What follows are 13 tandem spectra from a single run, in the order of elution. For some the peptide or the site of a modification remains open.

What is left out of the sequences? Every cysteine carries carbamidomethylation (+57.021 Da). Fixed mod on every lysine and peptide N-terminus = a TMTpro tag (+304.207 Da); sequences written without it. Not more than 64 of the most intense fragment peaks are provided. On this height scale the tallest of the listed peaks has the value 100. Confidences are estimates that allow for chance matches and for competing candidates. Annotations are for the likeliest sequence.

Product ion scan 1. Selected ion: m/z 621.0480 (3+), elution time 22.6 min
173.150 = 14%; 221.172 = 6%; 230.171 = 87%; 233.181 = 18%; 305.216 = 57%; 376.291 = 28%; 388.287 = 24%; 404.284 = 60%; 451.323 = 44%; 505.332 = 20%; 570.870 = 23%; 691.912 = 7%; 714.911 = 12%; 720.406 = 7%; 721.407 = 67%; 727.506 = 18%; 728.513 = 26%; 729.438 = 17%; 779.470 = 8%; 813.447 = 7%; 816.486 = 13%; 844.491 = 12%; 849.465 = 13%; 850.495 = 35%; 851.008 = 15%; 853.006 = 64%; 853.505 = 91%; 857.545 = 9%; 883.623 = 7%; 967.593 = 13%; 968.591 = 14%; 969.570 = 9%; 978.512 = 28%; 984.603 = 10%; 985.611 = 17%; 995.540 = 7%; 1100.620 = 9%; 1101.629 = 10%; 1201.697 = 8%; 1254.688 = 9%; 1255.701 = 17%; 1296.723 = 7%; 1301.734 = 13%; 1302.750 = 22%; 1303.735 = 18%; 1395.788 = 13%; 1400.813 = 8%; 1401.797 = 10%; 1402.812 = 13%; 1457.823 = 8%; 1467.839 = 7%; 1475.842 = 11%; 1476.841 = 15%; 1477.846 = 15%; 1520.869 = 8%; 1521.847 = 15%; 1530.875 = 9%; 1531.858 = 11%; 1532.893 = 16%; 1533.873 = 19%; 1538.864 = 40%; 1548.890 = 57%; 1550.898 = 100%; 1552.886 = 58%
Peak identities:
* 305.216 = intact tag
* 376.291 = a1
* 404.284 = b1
* 451.323 = y1
* 505.332 = b2
* 570.870 = y4++
* 721.407 = b4
* 729.438 = y7++
* 849.465 = b5
* 883.623 = y2
* 978.512 = b6
Top candidate: VTTDQEKK [confident]
Calculated monoisotopic mass: 1860.1138 Da | From protein: Microtubule-associated protein 2 (Map2, P20357) | Protein positions: 412-419 | Precursor neutral mass: 1860.122 Da | Order not fixed by the main ion series: T3-D4

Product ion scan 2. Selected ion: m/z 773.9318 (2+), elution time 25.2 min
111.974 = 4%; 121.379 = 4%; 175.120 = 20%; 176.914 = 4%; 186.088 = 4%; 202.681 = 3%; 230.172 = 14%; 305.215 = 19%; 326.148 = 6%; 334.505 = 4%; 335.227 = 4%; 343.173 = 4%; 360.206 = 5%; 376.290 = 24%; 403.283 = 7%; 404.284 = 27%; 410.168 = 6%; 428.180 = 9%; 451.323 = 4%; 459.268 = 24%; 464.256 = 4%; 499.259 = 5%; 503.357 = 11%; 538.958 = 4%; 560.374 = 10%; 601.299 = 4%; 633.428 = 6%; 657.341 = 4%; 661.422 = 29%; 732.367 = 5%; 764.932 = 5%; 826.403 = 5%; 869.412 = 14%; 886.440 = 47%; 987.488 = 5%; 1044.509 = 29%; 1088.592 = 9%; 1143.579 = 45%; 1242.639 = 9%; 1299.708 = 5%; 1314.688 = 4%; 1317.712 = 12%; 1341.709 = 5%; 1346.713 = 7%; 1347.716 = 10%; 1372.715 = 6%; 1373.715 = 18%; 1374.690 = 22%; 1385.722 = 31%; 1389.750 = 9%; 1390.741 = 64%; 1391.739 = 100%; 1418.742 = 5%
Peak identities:
* 175.120 = y1
* 186.088 = int GQ
* 305.215 = intact tag
* 343.173 = y3-NH3
* 376.290 = a1
* 404.284 = b1
* 428.180 = int PGGSE
* 459.268 = y4
* 503.357 = b2
* 560.374 = b3
* 633.428 = a4
* 661.422 = b4
* 732.367 = y7
* 764.932 = prec-H2O++
* 869.412 = y9-NH3
* 886.440 = y9
* 987.488 = y10
* 1044.509 = y11
* 1088.592 = b9
* 1143.579 = y12
Top candidate: VVGTPGGSEVGQR [confident]
Calculated monoisotopic mass: 1545.8436 Da | From protein: Amyloid-beta A4 precursor protein-binding family A member 1 (Apba1, B2RUJ5) | Protein positions: 330-342 | Precursor neutral mass: 1545.849 Da | Order not fixed by the main ion series: P5-G6, G7-E9, V10-Q12

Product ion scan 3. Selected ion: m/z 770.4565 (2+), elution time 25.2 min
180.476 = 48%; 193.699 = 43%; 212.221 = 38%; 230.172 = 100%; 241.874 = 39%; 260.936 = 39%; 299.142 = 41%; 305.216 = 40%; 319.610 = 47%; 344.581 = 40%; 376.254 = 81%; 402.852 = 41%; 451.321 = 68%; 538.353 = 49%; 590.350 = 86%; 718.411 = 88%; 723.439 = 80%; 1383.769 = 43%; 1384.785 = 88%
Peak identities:
* 305.216 = intact tag
* 376.254 = b1
* 451.321 = y1
* 538.353 = y2
* 590.350 = b3
* 718.411 = b4
* 723.439 = y4
Top candidate: AVDQVNASK [confident]
Calculated monoisotopic mass: 1538.8914 Da | From protein: Coiled-coil domain-containing protein 92 (Ccdc92, Q8VDN4) | Protein positions: 294-302 | Precursor neutral mass: 1538.898 Da | Order not fixed by the main ion series: V2-D3, N6-A7

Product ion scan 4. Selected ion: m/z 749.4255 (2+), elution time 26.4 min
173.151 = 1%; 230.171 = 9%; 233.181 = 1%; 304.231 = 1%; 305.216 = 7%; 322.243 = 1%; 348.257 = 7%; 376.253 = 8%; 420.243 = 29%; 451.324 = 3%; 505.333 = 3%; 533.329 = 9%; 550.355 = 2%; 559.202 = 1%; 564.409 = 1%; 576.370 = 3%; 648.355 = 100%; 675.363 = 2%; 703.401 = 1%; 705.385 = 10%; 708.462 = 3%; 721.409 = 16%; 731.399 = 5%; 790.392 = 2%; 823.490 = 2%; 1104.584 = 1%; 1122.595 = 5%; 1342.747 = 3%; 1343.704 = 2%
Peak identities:
* 305.216 = intact tag
* 348.257 = a1
* 376.253 = b1
* 451.324 = y1
* 564.409 = y2
* 675.363 = b4
* 708.462 = y4
* 790.392 = b5
* 823.490 = y5
* 1104.584 = y8-H2O
* 1122.595 = y8
Top candidate: APSDDGSLK [probable]
Calculated monoisotopic mass: 1496.8332 Da | From protein: Unconventional myosin-XVIIIa (Myo18a, Q9JMH9) | Protein positions: 1992-2000 | Precursor neutral mass: 1496.836 Da | Order not fixed by the main ion series: P2-D4, G6-S7

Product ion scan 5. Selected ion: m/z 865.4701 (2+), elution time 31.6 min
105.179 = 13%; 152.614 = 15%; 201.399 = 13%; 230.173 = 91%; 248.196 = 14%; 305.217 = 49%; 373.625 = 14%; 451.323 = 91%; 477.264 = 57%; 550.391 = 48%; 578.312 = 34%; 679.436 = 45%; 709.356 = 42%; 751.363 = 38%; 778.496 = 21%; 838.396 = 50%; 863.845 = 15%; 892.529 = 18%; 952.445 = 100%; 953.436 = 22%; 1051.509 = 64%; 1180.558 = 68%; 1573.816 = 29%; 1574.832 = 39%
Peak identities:
* 305.217 = intact tag
* 451.323 = y1
* 477.264 = b2
* 550.391 = y2
* 578.312 = b3
* 679.436 = y3
* 709.356 = b4
* 778.496 = y4
* 838.396 = b5
* 952.445 = b6
* 1051.509 = b7
* 1180.558 = b8
Top candidate: GDTMENVEVK [confident]
Calculated monoisotopic mass: 1728.9213 Da | From protein: Neurabin-1 (Ppp1r9a, H3BJD6) | Protein positions: 848-857 | Precursor neutral mass: 1728.926 Da | Order not fixed by the main ion series: G1-D2

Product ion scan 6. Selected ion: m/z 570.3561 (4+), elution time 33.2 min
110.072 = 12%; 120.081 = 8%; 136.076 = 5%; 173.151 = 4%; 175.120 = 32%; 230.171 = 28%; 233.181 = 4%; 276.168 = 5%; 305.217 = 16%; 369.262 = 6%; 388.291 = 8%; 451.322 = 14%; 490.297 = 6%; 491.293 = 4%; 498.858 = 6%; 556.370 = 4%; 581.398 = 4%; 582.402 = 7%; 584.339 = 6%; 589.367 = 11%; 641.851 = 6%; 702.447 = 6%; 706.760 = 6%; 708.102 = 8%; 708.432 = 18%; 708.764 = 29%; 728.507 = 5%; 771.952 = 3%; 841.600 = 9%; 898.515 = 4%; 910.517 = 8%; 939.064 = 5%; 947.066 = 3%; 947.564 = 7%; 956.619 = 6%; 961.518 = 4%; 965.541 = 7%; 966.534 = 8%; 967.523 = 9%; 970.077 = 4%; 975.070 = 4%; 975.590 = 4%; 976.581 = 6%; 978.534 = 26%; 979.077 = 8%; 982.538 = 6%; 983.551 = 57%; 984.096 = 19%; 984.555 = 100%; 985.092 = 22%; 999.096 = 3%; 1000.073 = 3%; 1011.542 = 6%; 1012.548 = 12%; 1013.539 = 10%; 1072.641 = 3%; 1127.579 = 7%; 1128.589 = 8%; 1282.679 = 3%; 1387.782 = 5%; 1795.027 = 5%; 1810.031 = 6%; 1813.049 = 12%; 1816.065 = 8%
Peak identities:
* 305.217 = intact tag
* 369.262 = b1++
* 451.322 = y1
* 498.858 = y3++
* 556.370 = y4++
* 584.339 = b4++
* 641.851 = b5++
Top candidate: KWEDDLKK [probable]
Calculated monoisotopic mass: 2277.3839 Da | From protein: Protein phosphatase 1 regulatory subunit 12A (Ppp1r12a, Q9DBR7) | Protein positions: 532-539 | Precursor neutral mass: 2277.395 Da | Order not fixed by the main ion series: W2-D4, L6-K7

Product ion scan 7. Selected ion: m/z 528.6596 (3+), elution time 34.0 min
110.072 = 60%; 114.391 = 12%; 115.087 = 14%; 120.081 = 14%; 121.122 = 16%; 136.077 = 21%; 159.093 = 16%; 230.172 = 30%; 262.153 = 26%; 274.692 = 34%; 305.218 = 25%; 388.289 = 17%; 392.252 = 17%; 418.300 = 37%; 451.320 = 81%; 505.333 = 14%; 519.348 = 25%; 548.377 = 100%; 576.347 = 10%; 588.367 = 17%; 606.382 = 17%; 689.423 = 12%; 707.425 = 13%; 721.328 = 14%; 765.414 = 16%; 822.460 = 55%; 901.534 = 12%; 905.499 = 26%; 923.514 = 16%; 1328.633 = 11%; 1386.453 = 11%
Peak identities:
* 274.692 = y2++
* 305.218 = intact tag
* 418.300 = b1
* 451.320 = y1
* 519.348 = b2
* 548.377 = y2
* 588.367 = b3-H2O
* 606.382 = b3
* 689.423 = b4-H2O
* 707.425 = b4
* 822.460 = b5
* 905.499 = b6-H2O
* 923.514 = b6
Top candidate: LTSTDTIPK [confident]
Calculated monoisotopic mass: 1582.9427 Da | From protein: Protein 4.1 (Epb41, P48193) | Protein positions: 490-498 | Precursor neutral mass: 1582.957 Da | Order not fixed by the main ion series: none

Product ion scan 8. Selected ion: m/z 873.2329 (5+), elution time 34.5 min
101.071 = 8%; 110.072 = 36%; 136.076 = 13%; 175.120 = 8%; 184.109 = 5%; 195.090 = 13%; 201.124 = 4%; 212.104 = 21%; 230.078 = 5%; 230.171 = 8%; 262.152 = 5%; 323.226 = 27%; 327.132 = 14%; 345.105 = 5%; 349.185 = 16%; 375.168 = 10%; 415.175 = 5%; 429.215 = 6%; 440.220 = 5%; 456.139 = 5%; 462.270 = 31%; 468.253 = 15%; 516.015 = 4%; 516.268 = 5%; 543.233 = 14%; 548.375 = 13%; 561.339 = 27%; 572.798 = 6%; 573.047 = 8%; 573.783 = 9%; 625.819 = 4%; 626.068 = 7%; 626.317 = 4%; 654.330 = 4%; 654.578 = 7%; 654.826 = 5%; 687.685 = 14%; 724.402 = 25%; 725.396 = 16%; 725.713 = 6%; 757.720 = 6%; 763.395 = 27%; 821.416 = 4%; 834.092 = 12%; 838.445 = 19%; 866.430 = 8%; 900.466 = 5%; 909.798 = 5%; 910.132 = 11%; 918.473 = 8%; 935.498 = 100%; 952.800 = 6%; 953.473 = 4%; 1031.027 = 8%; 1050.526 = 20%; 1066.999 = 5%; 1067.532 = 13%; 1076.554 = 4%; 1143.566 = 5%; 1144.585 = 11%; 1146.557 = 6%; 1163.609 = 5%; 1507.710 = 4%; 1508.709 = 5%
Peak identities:
* 101.071 = imm(Q)
* 110.072 = imm(H)
* 136.076 = imm(Y)
* 175.120 = y1
* 184.109 = int NP-CO
* 201.124 = int LS
* 212.104 = int NP
* 230.078 = int DN
* 262.152 = y2
* 327.132 = int NPD
* 345.105 = int GGDD
* 349.185 = y3
* 375.168 = int PNY
* 462.270 = y4
* 468.253 = y8++
* 516.268 = b7++
* 561.339 = y5
* 573.783 = b8++
* 687.685 = b13+++
* 724.402 = y6
* 763.395 = b15+++
* 821.416 = y7-NH3
* 834.092 = b17+++
* 838.445 = y7
* 909.798 = b19+++
* 910.132 = b19+++ iso1
* 918.473 = y8-NH3
* 935.498 = y8
* 1031.027 = b13++
* 1050.526 = y9
* 1144.585 = b15++
* 1146.557 = b8
* 1163.609 = y10
* 1507.710 = y14
* 1508.709 = y14 iso1
Top candidate: HGGYQPSDEHKTDLNPDNLQGGDDLDPNYVLSSR [confident]
Calculated monoisotopic mass: 4361.1082 Da | From protein: Creatine kinase B-type (Ckb, Q04447) | Protein positions: 97-130 | Precursor neutral mass: 4361.128 Da | Order not fixed by the main ion series: H1-S7, E9-D13, L14-N15, P16-D17, N18-L19, G21-D24

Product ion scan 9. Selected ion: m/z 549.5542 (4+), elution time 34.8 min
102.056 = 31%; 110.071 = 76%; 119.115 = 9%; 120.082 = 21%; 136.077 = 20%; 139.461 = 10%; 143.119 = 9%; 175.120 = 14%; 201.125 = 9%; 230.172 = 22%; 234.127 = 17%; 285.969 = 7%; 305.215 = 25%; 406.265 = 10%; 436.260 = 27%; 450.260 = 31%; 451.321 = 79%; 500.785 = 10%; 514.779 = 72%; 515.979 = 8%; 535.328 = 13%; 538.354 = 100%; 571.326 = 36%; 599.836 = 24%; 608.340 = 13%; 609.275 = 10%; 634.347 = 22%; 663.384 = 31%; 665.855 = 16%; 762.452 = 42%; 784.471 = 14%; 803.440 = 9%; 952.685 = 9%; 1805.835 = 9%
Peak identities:
* 102.056 = imm(E)
* 110.071 = imm(H)
* 201.125 = int IS
* 305.215 = intact tag
* 436.260 = b1
* 450.260 = b5++
* 451.321 = y1
* 514.779 = b6++
* 535.328 = b2
* 538.354 = y2
* 571.326 = b7++
* 599.836 = b8++
* 663.384 = b3
* 762.452 = b4
Top candidate: MVQVHELGCEGISK [confident]
Calculated monoisotopic mass: 2194.1735 Da | From protein: Protein transport protein Sec23A (Sec23a, Q01405) | Protein positions: 172-185 | Precursor neutral mass: 2194.188 Da | Order not fixed by the main ion series: C9-I12

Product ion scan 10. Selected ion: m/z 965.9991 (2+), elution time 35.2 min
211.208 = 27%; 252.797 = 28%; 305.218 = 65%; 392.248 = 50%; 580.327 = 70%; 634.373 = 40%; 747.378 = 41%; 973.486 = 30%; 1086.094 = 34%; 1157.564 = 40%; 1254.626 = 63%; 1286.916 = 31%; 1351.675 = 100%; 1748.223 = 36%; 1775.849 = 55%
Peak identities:
* 305.218 = intact tag
* 392.248 = b1
* 580.327 = b3
* 747.378 = y6
* 973.486 = y8
* 1157.564 = y10
* 1254.626 = y11
* 1351.675 = y12
Top candidate: STSPPPSPEVWAESR [probable]
Calculated monoisotopic mass: 1929.9757 Da | From protein: Dematin (Dmtn, Q9WV69) | Protein positions: 90-104 | Precursor neutral mass: 1929.984 Da | Order not fixed by the main ion series: T2-S3, P6-S7, P8-E9, V10-R15

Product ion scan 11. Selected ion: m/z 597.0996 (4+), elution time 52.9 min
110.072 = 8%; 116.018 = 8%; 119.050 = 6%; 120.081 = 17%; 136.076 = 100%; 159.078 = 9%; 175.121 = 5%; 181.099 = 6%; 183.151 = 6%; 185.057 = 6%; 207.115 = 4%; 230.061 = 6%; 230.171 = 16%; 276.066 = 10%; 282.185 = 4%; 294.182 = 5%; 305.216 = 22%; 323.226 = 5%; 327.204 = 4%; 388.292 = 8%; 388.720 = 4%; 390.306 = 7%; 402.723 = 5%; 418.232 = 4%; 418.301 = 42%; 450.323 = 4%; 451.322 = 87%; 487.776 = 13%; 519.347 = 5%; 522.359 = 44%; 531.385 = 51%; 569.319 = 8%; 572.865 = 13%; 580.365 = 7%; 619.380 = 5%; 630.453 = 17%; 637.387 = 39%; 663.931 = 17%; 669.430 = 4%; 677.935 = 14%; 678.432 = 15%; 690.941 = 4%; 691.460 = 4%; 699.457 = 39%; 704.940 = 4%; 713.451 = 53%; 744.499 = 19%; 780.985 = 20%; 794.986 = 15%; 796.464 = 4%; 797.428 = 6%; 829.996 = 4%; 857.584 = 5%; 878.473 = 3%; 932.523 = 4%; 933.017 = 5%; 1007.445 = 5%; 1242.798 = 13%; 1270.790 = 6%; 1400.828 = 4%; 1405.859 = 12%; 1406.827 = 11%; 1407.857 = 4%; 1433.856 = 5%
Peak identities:
* 136.076 = imm(Y)
* 276.066 = int CD
* 282.185 = int PLA
* 305.216 = intact tag
* 327.204 = int IVN
* 390.306 = a1
* 418.301 = b1
* 451.322 = y1
* 522.359 = y2
* 531.385 = b2
* 572.865 = b7++
* 619.380 = y3-H2O
* 630.453 = b3
* 637.387 = y3
* 677.935 = b9++
* 678.432 = b9++ iso1
* 704.940 = b10-NH3++
* 713.451 = b10++
* 744.499 = b4
* 794.986 = b11++
* 857.584 = b5
* 878.473 = y12++
* 932.523 = b13++
* 933.017 = b13++ iso1
Top candidate: LIVNLMRPLAYCDAK [confident]
Calculated monoisotopic mass: 2384.3569 Da | Precursor neutral mass: 2384.369 Da | Order not fixed by the main ion series: M6-R7, P8-L9

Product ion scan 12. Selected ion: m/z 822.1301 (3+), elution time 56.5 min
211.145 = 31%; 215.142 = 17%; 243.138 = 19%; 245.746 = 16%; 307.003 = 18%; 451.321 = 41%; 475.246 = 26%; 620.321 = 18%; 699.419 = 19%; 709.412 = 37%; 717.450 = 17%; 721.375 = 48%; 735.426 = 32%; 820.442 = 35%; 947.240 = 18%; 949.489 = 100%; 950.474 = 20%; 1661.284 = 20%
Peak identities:
* 211.145 = int PL
* 215.142 = int EL-CO
* 243.138 = int EL
* 451.321 = y1
* 620.321 = b3
* 709.412 = y3
* 721.375 = b4
* 820.442 = b5
* 949.489 = b6
Top candidate: EADTVELAELGPLLEEK [probable]
Calculated monoisotopic mass: 2463.3605 Da | From protein: Adiponectin receptor protein 1 (Adipor1, Q91VH1) | Protein positions: 21-37 | Precursor neutral mass: 2463.368 Da | Order not fixed by the main ion series: E1-D3, L7-L14

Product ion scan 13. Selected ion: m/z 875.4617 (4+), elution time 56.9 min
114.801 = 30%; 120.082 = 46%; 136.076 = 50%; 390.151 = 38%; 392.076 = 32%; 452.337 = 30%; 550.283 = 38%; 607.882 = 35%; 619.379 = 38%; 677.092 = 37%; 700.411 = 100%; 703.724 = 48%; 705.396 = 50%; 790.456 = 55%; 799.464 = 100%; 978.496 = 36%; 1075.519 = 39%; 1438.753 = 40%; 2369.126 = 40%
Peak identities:
* 120.082 = imm(F)
* 136.076 = imm(Y)
* 550.283 = y4
* 700.411 = b7++
* 790.456 = b9-H2O++
* 799.464 = b9++
* 1075.519 = y8
Top candidate: EKYAIGEPTVPSTLAEEFTYNPFMR [possible]
Precursor neutral mass: 3497.818 Da

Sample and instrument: The biological material was derived from Mus musculus. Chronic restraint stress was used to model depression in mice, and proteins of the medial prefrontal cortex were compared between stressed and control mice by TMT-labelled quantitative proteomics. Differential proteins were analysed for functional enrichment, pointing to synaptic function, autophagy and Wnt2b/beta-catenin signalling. Recorded for this sample: material: medial prefrontal cortex. Enzymatic digestion was performed using trypsin. Acquisition was done on Orbitrap Fusion Lumos.